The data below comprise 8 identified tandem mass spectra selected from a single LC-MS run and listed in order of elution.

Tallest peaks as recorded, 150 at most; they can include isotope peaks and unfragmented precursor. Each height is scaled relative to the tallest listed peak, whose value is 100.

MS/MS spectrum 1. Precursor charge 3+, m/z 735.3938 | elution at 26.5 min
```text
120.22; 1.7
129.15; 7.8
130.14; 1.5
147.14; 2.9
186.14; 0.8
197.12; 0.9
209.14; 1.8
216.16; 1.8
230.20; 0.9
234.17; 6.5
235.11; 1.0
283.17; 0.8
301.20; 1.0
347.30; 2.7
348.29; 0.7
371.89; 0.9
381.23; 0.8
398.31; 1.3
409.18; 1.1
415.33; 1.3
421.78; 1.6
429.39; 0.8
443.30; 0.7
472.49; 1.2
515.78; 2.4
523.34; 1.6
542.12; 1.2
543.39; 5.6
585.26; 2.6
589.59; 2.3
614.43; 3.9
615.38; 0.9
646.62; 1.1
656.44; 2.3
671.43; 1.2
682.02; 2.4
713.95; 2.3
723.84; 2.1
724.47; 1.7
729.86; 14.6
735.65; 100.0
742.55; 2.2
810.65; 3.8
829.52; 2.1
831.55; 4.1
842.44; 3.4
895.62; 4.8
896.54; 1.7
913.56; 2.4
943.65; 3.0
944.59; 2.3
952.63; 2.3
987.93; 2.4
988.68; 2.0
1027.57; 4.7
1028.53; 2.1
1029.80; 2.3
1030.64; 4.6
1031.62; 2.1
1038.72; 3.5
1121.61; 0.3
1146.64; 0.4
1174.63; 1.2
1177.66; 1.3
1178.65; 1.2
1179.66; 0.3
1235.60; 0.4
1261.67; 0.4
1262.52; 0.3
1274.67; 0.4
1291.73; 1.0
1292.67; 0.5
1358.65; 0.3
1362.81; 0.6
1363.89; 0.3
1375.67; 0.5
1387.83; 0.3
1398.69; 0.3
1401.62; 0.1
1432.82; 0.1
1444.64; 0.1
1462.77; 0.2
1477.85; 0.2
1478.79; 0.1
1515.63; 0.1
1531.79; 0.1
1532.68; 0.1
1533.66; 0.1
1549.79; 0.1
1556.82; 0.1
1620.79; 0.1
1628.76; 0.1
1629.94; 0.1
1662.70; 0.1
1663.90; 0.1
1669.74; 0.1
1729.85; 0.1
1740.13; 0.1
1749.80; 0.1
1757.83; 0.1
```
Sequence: KTALAENKDHPGLGTPKPDSK, 95%
Modified residues: none; Order not fixed by the main ion series: A5-E6, N7-G12, P16-D19
Identified fragments: 129.15 is y_1-H2O+ | 147.14 is y_1+ | 216.16 is y_2-H2O+ | 230.20 is b_2+ | 234.17 is y_2+ | 283.17 is b_3-H2O+ | 301.20 is b_3+ | 415.33 is y_8++ | 421.78 is b_12+++ | 614.43 is b_6+ | 615.38 is b_6+ iso1 | 671.43 is y_6+ | 829.52 is y_8+ | 895.62 is y_17++ | 952.63 is y_18++ | 987.93 is y_19++ | 1038.72 is y_20++ | 1375.67 is b_13+ | 1432.82 is b_14+

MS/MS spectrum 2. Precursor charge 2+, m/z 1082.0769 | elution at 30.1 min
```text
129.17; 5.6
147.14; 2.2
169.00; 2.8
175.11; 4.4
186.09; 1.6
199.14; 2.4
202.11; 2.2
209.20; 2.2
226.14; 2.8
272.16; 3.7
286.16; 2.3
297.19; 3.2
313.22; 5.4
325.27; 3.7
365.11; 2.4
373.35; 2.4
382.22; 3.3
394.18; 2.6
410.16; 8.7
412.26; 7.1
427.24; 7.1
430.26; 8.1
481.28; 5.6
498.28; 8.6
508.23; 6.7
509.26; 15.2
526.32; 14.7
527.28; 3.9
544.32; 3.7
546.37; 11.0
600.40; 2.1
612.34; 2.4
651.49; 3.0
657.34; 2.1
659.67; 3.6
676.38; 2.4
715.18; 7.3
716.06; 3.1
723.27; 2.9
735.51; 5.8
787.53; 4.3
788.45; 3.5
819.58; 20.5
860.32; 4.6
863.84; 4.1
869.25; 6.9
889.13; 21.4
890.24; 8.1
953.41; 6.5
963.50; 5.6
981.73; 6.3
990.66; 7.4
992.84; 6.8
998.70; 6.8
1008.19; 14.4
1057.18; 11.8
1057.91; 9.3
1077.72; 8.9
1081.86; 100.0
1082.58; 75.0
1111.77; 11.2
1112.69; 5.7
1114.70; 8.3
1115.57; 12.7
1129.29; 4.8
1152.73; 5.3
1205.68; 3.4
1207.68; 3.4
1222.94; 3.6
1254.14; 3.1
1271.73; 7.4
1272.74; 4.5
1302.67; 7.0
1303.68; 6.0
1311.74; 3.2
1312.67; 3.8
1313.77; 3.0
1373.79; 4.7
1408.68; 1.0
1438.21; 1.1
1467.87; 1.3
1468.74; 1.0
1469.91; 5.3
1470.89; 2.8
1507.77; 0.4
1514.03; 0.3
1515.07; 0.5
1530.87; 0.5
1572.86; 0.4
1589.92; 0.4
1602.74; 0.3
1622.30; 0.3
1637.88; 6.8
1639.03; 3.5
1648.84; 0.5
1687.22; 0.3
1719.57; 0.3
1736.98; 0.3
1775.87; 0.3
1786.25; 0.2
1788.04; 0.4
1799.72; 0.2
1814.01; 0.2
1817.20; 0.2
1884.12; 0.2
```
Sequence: NSGPAVPAPTPEGVQAVNTTKK, 99%
Modified residues: none; From protein: Treacle protein domain-containing protein (Tcof1, Q3TAB2); Species: Mus musculus; Order not fixed by the main ion series: N1-S2, P4-A5, P7-A8, P9-T10, P11-V17, N18-T19, T20-K21
Identified fragments: 129.17 is y_1-H2O+ | 147.14 is y_1+ | 202.11 is b_2+ | 410.16 is b_5-NH3+ | 427.24 is b_5+ | 498.28 is a_6+ | 508.23 is b_6-H2O+ | 509.26 is b_6-NH3+ | 526.32 is b_6+ | 527.28 is b_6+ iso1 | 676.38 is b_8-H2O+ | 735.51 is y_14++ | 819.58 is y_16++ | 869.25 is y_17++ | 953.41 is y_19++ | 981.73 is y_20++ | 1271.73 is y_12+ | 1272.74 is y_12+ iso1 | 1469.91 is y_14+ | 1470.89 is y_14+ iso1 | 1572.86 is b_17+ | 1637.88 is y_16+ | 1639.03 is y_16+ iso1 | 1788.04 is b_19+

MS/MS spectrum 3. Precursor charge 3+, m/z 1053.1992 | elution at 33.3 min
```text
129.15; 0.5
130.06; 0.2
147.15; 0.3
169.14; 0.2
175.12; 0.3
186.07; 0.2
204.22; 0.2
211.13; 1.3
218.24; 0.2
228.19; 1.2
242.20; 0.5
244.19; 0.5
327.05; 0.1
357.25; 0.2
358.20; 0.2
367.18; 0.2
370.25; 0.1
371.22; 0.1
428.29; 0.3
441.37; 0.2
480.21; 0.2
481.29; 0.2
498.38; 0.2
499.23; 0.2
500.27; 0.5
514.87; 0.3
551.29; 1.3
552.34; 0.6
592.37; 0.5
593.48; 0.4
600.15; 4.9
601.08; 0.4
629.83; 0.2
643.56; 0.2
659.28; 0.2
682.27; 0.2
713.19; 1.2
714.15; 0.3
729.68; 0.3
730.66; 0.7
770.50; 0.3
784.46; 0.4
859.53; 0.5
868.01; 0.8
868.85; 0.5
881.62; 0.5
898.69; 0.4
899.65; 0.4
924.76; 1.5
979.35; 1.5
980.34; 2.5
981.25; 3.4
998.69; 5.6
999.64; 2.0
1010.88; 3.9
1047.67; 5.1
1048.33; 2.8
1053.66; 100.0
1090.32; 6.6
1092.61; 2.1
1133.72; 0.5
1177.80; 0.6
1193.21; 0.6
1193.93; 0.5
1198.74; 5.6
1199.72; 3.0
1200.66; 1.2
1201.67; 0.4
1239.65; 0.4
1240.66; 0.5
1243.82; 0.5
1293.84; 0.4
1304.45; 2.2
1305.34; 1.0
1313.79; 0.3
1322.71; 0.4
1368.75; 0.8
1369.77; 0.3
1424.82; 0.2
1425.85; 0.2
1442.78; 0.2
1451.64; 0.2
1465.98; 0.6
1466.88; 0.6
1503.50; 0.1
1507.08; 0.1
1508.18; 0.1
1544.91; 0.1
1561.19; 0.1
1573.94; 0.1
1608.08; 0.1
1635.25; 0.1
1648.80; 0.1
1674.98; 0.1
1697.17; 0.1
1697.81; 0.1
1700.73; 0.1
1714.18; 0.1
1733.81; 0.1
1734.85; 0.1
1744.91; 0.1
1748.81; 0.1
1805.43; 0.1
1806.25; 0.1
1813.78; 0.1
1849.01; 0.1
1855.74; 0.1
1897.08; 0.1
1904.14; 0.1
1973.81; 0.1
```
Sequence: ARPPEPRPPSTPAPPVRDSCSSPPSLNYGK, 90%
Modified residues: none; From protein: Protein Shroom2 (Shroom2, A2ALU4); Species: Mus musculus; Order not fixed by the main ion series: A1-R2, P6-R7, S10-P14, P15-D18, S19-L26
Identified fragments: 129.15 is y_1-H2O+ | 147.15 is y_1+ | 186.07 is y_2-H2O+ | 204.22 is y_2+ | 211.13 is b_2-NH3+ | 228.19 is b_2+ | 367.18 is y_3+ | 481.29 is y_4+ | 551.29 is b_5+ | 552.34 is b_5+ iso1 | 998.69 is b_9+ | 999.64 is b_9+ iso1 | 1047.67 is prec-H2O+++ | 1177.80 is y_23++ | 1239.65 is y_12+ | 1304.45 is y_25++ | 1368.75 is y_26++ | 1451.64 is b_14+ | 1465.98 is y_28++

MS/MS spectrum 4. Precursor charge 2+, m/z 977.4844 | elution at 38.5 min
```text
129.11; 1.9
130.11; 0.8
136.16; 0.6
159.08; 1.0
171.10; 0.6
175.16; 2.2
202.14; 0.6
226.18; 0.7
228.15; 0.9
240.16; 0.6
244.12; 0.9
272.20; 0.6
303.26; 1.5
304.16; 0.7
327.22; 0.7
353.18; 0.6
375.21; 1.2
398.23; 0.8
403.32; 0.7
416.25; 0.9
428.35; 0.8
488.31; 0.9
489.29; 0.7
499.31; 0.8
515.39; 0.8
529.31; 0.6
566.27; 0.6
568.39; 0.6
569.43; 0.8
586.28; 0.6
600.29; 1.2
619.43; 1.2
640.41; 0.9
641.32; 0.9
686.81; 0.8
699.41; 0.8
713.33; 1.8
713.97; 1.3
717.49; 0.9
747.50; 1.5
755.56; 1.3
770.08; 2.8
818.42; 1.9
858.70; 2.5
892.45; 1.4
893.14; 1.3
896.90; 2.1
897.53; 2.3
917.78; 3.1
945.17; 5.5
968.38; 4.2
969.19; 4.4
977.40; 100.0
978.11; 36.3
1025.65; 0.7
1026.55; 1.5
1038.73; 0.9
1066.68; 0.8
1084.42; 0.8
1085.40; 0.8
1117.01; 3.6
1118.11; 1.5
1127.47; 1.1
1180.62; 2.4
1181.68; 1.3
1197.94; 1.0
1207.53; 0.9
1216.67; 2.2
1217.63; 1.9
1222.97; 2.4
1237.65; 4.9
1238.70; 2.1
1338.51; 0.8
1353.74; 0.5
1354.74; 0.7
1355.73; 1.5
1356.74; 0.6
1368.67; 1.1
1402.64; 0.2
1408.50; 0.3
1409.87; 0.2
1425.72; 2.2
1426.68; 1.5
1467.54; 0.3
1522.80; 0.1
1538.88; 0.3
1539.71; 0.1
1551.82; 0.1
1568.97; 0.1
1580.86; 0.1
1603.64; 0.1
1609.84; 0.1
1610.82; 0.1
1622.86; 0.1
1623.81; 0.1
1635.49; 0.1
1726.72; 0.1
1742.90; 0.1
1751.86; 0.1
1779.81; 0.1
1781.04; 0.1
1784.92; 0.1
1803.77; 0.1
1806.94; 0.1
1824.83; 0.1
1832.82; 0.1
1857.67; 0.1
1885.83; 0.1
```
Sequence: VASSALGMGPQHAMQIAER, 99%
Modified residues: none; From protein: DNA topoisomerase 3-beta-1 (Top3b, Q9Z321); Species: Mus musculus; Order not fixed by the main ion series: V1-A2, S3-A5, P10-H12, M14-Q15
Identified fragments: 171.10 is b_2+ | 175.16 is y_1+ | 240.16 is b_3-H2O+ | 304.16 is y_2+ | 327.22 is b_4-H2O+ | 375.21 is y_3+ | 398.23 is b_5-H2O+ | 416.25 is b_5+ | 488.31 is y_4+ | 529.31 is b_6+ | 568.39 is b_7-H2O+ | 586.28 is b_7+ | 619.43 is y_11++ | 699.41 is b_8-H2O+ | 713.33 is y_13++ | 717.49 is b_8+ | 747.50 is y_6+ | 770.08 is y_14++ | 818.42 is y_7+ | 892.45 is y_17++ | 968.38 is prec-H2O++ | 1180.62 is y_10+ | 1181.68 is y_10+ iso1 | 1207.53 is b_13+ | 1237.65 is y_11+ | 1238.70 is y_11+ iso1 | 1368.67 is y_12+ | 1408.50 is y_13-NH3+ | 1425.72 is y_13+ | 1426.68 is y_13+ iso1 | 1538.88 is y_14+ | 1539.71 is y_14+ iso1

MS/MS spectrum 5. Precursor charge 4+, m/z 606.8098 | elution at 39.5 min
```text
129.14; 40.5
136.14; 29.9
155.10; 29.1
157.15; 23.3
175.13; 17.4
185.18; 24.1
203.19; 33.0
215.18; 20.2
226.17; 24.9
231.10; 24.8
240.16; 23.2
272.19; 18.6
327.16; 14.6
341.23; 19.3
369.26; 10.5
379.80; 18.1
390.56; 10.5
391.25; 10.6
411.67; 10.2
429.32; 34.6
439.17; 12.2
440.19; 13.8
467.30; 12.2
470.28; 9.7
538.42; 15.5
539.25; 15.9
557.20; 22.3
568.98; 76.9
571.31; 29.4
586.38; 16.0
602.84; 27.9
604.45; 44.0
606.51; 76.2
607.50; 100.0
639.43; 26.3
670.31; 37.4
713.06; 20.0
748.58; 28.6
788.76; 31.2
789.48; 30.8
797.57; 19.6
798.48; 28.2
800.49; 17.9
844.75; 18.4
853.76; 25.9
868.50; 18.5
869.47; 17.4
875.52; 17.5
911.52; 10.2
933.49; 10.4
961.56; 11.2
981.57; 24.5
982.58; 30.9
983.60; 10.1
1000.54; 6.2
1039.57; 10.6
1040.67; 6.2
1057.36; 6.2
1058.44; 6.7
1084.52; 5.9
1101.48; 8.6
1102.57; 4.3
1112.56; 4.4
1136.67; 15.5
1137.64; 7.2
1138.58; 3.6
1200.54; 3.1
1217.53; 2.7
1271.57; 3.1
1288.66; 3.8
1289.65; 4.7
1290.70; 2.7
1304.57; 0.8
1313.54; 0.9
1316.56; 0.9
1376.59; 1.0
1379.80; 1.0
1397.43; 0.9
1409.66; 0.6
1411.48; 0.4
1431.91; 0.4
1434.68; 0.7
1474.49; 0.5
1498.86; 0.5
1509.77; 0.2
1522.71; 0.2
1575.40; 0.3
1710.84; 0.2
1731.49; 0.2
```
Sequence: QQSLVEKCDSVAPGALQVTEHGK, 99%
Modified residues: none; From protein: Rho GTPase-activating protein 11A (Arhgap11a, Q80Y19); Species: Mus musculus; Order not fixed by the main ion series: S3-V11, H21-K23
Identified fragments: 129.14 is y_1-H2O+ or b_2++ | 240.16 is b_2-NH3+ | 327.16 is b_3-NH3+ | 341.23 is y_3+ | 379.80 is y_11+++ | 439.17 is b_4-H2O+ | 440.19 is b_4-NH3+ | 470.28 is y_4+ | 538.42 is b_5-H2O+ or y_16+++ | 539.25 is b_5-NH3+ | 568.98 is y_11++ | 571.31 is y_5+ | 604.45 is y_12++ | 670.31 is y_6+ | 713.06 is b_14-H2O++ | 748.58 is b_15-H2O++ | 797.57 is y_16-H2O++ | 798.48 is y_7+ | 911.52 is y_8+ | 982.58 is y_9+ | 983.60 is y_9+ iso1 | 1039.57 is y_10+ | 1040.67 is y_10+ iso1 | 1084.52 is y_21++ | 1101.48 is b_10-NH3+ | 1102.57 is b_10-NH3+ iso1 | 1136.67 is y_11+ | 1137.64 is y_11+ iso1 | 1200.54 is b_11-NH3+ | 1217.53 is b_11+ | 1271.57 is b_12-NH3+ | 1288.66 is b_12+ | 1289.65 is y_13-NH3+ | 1290.70 is y_13-NH3+ iso1

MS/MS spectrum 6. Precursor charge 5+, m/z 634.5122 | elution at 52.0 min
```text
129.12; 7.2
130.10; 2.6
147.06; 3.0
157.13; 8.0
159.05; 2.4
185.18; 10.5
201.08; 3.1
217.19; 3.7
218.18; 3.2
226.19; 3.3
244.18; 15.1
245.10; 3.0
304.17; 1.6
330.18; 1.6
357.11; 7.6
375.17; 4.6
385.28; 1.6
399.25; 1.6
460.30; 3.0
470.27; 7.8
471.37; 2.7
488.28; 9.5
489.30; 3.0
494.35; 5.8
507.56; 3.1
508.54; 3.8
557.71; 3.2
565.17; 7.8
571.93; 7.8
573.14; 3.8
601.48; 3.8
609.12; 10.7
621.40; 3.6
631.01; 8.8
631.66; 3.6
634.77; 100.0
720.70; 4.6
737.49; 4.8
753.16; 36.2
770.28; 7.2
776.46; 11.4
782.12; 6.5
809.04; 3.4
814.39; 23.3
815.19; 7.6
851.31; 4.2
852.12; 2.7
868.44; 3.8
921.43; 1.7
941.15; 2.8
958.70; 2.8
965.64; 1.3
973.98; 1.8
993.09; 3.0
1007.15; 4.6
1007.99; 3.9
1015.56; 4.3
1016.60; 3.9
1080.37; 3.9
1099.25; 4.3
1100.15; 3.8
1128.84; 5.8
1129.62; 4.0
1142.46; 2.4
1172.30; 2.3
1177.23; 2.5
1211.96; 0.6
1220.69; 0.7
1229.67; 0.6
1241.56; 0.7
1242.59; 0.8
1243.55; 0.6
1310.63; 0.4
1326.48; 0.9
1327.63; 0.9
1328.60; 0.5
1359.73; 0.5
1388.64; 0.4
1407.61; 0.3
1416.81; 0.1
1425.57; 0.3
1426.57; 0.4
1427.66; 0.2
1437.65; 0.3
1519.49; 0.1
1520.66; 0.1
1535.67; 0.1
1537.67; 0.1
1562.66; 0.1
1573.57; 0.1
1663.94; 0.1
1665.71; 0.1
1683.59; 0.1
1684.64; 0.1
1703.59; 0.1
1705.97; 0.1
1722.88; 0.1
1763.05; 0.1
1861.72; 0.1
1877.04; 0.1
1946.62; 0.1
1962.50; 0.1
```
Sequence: ISESALQPSPPPRGDYDDEVFMKDLHPK, 98%
Modified residues: none; From protein: Protein Shroom3 (Shroom3, Q9QXN0); Species: Mus musculus; Order not fixed by the main ion series: I1-S2, S4-A5, P11-V20, K23-D24, L25-H26
Identified fragments: 129.12 is y_1-H2O+ | 147.06 is y_1+ | 201.08 is b_2+ | 226.19 is y_2-H2O+ | 244.18 is y_2+ | 330.18 is b_3+ | 399.25 is b_4-H2O+ | 460.30 is a_5+ | 470.27 is b_5-H2O+ | 471.37 is b_5-H2O+ iso1 | 488.28 is b_5+ | 489.30 is b_5+ iso1 | 494.35 is y_4+ | 508.54 is y_8++ | 601.48 is b_6+ | 631.01 is prec-H2O^5 | 720.70 is y_18+++ | 737.49 is y_6+ | 753.16 is y_19+++ | 782.12 is y_20+++ | 814.39 is y_21+++ | 868.44 is y_7+ | 973.98 is y_16-H2O++ | 1015.56 is y_8+ | 1080.37 is y_18++ | 1128.84 is y_19++ | 1172.30 is y_20++

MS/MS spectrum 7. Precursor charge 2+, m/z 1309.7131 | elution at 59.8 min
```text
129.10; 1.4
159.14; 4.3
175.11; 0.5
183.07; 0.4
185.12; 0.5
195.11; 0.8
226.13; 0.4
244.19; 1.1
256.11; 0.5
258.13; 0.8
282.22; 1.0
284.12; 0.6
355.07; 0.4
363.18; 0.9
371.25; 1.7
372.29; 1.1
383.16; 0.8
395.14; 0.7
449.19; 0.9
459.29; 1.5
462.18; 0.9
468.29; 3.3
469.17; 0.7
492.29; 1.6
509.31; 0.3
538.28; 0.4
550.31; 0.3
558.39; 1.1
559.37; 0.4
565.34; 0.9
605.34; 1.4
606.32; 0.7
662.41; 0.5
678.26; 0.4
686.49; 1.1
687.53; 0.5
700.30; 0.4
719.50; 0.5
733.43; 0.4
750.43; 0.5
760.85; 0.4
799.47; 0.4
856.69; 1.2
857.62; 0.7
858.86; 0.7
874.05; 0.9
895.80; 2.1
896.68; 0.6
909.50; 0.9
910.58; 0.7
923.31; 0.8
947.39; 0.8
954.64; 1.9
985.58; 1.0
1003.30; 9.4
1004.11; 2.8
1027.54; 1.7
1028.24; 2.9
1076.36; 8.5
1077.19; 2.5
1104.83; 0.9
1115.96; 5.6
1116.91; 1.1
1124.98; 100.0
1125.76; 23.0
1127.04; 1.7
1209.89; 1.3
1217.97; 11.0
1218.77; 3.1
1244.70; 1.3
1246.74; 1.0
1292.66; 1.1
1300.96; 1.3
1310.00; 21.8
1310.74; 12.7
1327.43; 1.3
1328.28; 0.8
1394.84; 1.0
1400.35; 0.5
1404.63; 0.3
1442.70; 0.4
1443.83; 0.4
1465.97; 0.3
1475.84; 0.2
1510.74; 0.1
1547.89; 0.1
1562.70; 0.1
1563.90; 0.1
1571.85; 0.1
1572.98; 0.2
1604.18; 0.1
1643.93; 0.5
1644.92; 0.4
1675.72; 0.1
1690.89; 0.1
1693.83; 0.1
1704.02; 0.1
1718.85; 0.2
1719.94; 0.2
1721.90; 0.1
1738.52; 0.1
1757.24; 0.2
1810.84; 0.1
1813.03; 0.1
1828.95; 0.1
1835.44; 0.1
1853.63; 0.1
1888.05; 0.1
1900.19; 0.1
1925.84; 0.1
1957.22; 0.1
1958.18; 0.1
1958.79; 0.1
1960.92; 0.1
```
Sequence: IAWPPPAELGGSGSALEEGIKVSKPK, 90%
Modified residues: none; From protein: LIM domain and actin-binding protein 1 (Lima1, Q9ERG0); Species: Mus musculus; Order not fixed by the main ion series: I1-A2, P5-K26
Identified fragments: 159.14 is W immonium | 468.29 is b_4+ | 469.17 is b_4+ iso1 | 1076.36 is y_22++ | 1124.98 is y_23++ | 1217.97 is y_24++

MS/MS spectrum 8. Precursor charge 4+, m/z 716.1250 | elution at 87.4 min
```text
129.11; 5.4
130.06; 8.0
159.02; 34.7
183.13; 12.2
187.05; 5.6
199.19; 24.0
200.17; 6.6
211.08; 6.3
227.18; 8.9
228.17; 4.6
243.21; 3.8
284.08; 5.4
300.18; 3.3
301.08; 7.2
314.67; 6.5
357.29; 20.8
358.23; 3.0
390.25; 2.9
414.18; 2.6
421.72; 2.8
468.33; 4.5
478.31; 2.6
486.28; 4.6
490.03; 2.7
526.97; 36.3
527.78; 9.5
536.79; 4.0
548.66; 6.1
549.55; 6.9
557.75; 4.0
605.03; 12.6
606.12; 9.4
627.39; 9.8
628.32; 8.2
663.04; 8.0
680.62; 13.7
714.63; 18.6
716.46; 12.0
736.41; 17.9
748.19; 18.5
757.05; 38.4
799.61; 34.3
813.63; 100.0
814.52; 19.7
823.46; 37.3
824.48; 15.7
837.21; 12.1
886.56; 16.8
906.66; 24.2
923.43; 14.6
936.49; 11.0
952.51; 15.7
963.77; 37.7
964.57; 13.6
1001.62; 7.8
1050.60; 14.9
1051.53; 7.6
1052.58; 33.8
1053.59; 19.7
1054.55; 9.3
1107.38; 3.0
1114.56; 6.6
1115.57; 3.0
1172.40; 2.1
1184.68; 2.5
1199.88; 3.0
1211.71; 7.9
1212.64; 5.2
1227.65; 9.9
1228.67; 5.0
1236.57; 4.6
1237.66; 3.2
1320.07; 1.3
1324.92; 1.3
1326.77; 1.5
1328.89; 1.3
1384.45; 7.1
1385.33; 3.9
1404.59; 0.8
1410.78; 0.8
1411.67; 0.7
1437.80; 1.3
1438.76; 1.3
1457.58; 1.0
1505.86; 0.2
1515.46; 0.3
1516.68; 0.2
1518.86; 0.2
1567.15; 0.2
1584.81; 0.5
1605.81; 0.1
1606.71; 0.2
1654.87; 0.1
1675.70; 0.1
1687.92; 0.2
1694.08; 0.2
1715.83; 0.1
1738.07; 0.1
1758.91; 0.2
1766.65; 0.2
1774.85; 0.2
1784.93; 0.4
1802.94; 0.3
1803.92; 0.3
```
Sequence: AARDNEVRELVTGTLWNLSSYEPLK, 99%
Modified residues: none; From protein: Splicing regulator ARVCF (Arvcf, P98203); Species: Mus musculus; Order not fixed by the main ion series: A1-D4, N5-V11, T12-T14, P23-K25
Identified fragments: 129.11 is y_1-H2O+ | 130.06 is y_1-NH3+ | 159.02 is W immonium | 243.21 is y_2-NH3+ | 357.29 is y_3+ | 358.23 is y_3+ iso1 | 414.18 is b_4+ | 468.33 is y_4-H2O+ | 486.28 is y_4+ | 605.03 is b_16+++ | 627.39 is b_11++ | 680.62 is b_18+++ | 736.41 is y_6+ | 748.19 is b_14-H2O++ | 757.05 is b_14++ | 813.63 is b_15++ | 823.46 is y_7+ | 824.48 is y_7+ iso1 | 906.66 is b_16++ | 936.49 is y_8+ | 963.77 is b_17++ | 1050.60 is y_9+ | 1051.53 is y_9+ iso1 | 1107.38 is b_20++

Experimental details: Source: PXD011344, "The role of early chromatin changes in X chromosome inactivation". The analysed material came from Mus musculus. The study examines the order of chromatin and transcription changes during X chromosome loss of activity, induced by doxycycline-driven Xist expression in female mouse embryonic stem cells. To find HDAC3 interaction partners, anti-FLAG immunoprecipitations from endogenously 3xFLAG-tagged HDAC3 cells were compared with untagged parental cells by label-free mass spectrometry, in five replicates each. The protein sample was treated with trypsin for digestion. Precursors were fragmented using HCD; instrument: Orbitrap Fusion. Fragment masses are of low resolution, good to about 0.5 m/z.